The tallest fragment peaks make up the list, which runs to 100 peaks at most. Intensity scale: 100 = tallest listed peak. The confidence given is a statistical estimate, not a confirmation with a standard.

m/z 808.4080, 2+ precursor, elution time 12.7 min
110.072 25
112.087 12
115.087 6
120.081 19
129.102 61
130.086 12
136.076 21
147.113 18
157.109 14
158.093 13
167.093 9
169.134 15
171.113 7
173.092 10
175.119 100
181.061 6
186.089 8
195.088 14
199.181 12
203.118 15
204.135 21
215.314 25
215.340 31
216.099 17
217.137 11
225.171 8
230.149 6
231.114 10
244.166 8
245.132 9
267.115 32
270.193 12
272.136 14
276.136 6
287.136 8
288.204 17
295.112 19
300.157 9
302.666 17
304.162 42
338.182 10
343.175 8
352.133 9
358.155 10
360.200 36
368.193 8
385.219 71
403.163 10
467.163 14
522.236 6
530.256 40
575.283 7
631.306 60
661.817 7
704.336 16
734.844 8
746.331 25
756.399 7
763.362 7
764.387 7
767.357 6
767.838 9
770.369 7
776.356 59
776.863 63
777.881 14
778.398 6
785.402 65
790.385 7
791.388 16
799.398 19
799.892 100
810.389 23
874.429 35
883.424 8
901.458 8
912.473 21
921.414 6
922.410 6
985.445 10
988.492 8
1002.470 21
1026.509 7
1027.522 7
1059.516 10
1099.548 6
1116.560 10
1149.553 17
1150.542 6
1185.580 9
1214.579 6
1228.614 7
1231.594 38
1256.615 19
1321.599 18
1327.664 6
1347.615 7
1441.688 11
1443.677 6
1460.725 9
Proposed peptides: {"RLDS[+27.9949]IGLENTEANR": 0.90}
Mass error: +3.3 ppm | Intensity explained: 31% | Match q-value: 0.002 | Measured neutral mass: 1614.801 Da
Identified fragments:
- y1, 175.119
- precursor-NH3++, 799.892
- b3, 385.219
- y11, 1231.594
- y3, 360.200
- b8, 912.473
- b11, 1256.615
- precursor-H2O++, 799.398
- y6, 704.336
- y2-NH3, 272.136
- y1-H2O, 157.109
- y1-NH3, 158.093
- b2, 270.193
- imm(R-NH3), 112.087
- b13, 1441.688
- y10, 1116.560
- int(GLE), 300.157
- b3-NH3, 368.193
- y3-NH3, 343.175
- b9, 1026.509
- a11, 1228.614
- b12, 1327.664
- y10-NH3, 1099.548
- y11-NH3, 1214.579

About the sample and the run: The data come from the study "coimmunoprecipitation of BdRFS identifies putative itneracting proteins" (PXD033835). Sample: Brachypodium distachyon. Experimental condition: material: leaf; health: healthy; extract: co-immunoprecipitation eluate, in-gel trypsin digest. Proteins were cut into peptides with trypsin. Note that the data were acquired on Q Exactive HF with HCD fragmentation.